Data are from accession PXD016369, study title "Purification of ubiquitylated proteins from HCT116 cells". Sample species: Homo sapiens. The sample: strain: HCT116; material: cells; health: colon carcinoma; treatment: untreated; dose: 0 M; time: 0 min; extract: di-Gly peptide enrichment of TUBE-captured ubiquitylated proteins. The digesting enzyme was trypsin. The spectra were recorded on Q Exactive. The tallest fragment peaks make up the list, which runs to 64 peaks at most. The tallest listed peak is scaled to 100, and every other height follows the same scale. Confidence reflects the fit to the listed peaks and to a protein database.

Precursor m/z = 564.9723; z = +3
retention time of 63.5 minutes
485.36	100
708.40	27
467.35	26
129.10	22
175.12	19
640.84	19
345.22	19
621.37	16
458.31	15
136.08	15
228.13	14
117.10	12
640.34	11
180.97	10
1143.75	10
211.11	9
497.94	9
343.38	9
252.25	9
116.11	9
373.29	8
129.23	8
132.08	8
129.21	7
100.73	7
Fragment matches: y1 +R at 175.12, y3 +AV at 345.22, y4 +L at 458.31, y5 +Y at 621.37, y6 +S at 708.40, y10++ at 640.34, b2 +VQ at 228.13, b2-NH3 at 211.11, imm Y at 136.08
Peptide: VQSVSQNK[+114.0429]SYLAVR
Match probability: 99%
Next best: nothing close
Calculated mass: 1691.8955 Da
Mass error: -0.2 ppm
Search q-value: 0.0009
Organism: Homo sapiens